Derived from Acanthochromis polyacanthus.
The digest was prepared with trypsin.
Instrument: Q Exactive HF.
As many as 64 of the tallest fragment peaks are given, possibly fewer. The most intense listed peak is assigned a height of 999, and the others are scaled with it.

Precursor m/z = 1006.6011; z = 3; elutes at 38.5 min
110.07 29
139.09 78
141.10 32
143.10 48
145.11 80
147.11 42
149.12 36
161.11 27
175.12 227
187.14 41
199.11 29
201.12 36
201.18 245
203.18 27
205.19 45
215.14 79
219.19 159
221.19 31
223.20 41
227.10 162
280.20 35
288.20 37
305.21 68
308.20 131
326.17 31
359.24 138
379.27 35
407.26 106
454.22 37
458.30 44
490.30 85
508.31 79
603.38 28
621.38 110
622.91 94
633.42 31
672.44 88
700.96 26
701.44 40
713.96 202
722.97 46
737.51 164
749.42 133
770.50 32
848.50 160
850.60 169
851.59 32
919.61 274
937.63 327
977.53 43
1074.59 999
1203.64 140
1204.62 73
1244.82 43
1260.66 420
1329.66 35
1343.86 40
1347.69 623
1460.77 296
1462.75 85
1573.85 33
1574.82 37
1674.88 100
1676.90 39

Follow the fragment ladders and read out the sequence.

The precursor m/z of 1006.6011 at charge 3+ translates to a neutral mass of 3016.781 Da.

y-ion ladder, read starting at the C-terminus, from H2O plus a proton (19.018):
y1 175.12: +156.10 = R
y2 288.20: +113.08 = L/I
y3 359.24: +71.04 = A
y4 458.30: +99.06 = V
y5 621.38: +163.08 = Y
y6 749.42: +128.04 = Q
y7 848.50: +99.08 = V
y8 977.53: +129.03 = E
y9 1074.59: +97.06 = P
y10 1203.64: +129.05 = E
y11 1260.66: +57.02 = G
y12 1347.69: +87.03 = S
y13 1460.77: +113.08 = L/I
y14 1573.85: +113.08 = L/I
y15 1674.88: +101.03 = T
From the last y ion to the intact peptide (MH+): 1342.91 = residues left unassigned

b ions, from the N-terminus, starting at a proton (1.007):
b1 737.51: +736.50 = K(+304.21) with the terminal +304.21
b2 850.60: +113.09 = L/I
b3 937.63: +87.03 = S
b? 1244.82: +307.19 = residues left unassigned

The complement of y 1674.88 lies 99.10 from b 1244.82: V

Together the steps give [iTRAQ8plex]-K[iTRAQ8plex]LS[307.19 Da]VTLLSGEPEVQYVALR, with each open stretch written as its mass. Any L could be I.

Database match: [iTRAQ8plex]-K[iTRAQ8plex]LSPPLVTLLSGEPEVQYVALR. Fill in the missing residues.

PPL weighs 307.190, for the gap of 307.19.
Calculated mass 3016.779 Da; observed 3016.781 Da.

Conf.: 99%
Assigned peaks:
| m/z | ion |
|---|---|
| 175.12 | y1 |
| 187.14 | int. TL-CO |
| 199.11 | int. EP-CO |
| 201.12 | int. LS |
| 215.14 | int. TL |
| 227.10 | int. EP |
| 288.20 | y2 |
| 308.20 | int. PPL |
| 326.17 | int. PEV |
| 359.24 | y3 |
| 407.26 | int. PPLV |
| 458.30 | y4 |
| 508.31 | int. PPLVT |
| 621.38 | y5 |
| 622.91 | b6 2+ |
| 672.44 | b7 2+ |
| 713.96 | b8-H2O 2+ |
| 722.97 | b8 2+ |
| 737.51 | b1 |
| 749.42 | y6 |
| 770.50 | b9-H2O 2+ |
| 848.50 | y7 |
| 850.60 | b2 |
| 919.61 | b3-H2O |
| 937.63 | b3 |
| 977.53 | y8 |
| 1074.59 | y9 |
| 1203.64 | y10 |
| 1244.82 | b6 |
| 1260.66 | y11 |
| 1329.66 | y12-H2O |
| 1347.69 | y12 |
| 1460.77 | y13 |
| 1573.85 | y14 |
| 1674.88 | y15 |